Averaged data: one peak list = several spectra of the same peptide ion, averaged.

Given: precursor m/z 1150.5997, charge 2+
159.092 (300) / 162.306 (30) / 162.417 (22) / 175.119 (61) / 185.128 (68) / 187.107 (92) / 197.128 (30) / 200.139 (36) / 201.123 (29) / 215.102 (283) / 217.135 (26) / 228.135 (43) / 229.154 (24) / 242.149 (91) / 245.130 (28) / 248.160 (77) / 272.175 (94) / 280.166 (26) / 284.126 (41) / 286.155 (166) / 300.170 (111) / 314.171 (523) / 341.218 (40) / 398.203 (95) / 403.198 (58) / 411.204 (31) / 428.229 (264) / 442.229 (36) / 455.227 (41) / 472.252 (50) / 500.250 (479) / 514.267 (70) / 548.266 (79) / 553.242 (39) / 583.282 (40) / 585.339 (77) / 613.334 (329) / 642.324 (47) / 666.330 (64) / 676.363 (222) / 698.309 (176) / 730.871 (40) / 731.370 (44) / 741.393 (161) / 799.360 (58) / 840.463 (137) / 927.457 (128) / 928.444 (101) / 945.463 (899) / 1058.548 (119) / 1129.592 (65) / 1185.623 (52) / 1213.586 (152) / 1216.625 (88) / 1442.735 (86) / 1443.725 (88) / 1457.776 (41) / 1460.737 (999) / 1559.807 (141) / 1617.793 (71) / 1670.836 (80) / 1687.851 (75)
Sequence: DVVWLQVPFSALPGDKNADTK, probability 99%
Mods: none; Taxon: Escherichia coli
Matched peaks: y2 at 248.160; y5 at 548.266; y6 at 676.363; y9 at 945.463; y10 at 1058.548; y11 at 1129.592; y12 at 1216.625; y14 at 1460.737; y14^2+ at 730.871; y15 at 1559.807; y16 at 1687.851; b2 at 215.102; b3 at 314.171; b4 at 500.250; b5 at 613.334; b6 at 741.393; b7 at 840.463; y9-H2O at 927.457; y9-NH3 at 928.444; y14-H2O at 1442.735; y16-NH3 at 1670.836; a2 at 187.107; a4 at 472.252; a5 at 585.339; internal AL at 185.128; internal VP at 197.128; internal QV-CO at 200.139; internal PF-CO at 217.135; internal QV at 228.135; internal LQ at 242.149; internal PF at 245.130; internal WL-CO at 272.175; internal VW at 286.155; internal WL at 300.170; internal LQV at 341.218; internal PGDK at 398.203; internal PFSA at 403.198; internal WLQ at 428.229; internal PGDKNA at 583.282; imm. W at 159.092; y14^2+ M+1 at 731.370; y14-H2O M+1 at 1443.725

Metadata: The material is from Escherichia coli. Fragmented using HCD.